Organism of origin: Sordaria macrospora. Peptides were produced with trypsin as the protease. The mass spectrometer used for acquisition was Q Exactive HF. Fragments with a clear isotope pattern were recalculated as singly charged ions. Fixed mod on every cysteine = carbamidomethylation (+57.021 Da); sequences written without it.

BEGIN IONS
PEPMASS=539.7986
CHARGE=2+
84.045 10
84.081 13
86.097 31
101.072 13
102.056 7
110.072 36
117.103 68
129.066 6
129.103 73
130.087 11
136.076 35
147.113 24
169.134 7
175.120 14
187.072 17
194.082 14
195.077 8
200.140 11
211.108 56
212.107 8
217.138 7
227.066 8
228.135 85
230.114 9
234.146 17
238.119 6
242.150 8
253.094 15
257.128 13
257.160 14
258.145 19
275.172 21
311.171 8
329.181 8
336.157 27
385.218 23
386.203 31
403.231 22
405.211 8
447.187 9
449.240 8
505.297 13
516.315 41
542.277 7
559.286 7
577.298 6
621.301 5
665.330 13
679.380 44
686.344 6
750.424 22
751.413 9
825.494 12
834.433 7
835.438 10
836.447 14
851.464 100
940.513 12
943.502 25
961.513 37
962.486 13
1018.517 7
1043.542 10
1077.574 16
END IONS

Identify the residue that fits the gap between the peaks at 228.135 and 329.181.
The match is threonine (T): gap 101.046, residue mass 101.048.

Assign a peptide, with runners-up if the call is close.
{"VQTAYLQQK": "99%"}

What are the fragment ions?
immonium Q-NH3 = 84.045, immonium K-NH3 = 84.081, immonium L/I = 86.097, immonium Q = 101.072, y1-H2O = 129.103, y1-NH3 = 130.087, immonium Y = 136.076, y1 = 147.113, a2 = 200.140, b2-NH3 = 211.108, b2 = 228.135, internal QT = 230.114, internal LQ = 242.150, y2-H2O = 257.160, y2-NH3 = 258.145, y2 = 275.172, b3-H2O = 311.171, b3 = 329.181, internal TAY = 336.157, y3-H2O = 385.218, y3-NH3 = 386.203, y3 = 403.231, internal YLQ = 405.211, internal TAYL = 449.240, y4 = 516.315, y5 = 679.380, y7-NH3 = 834.433, y7 = 851.464, y8-H2O = 961.513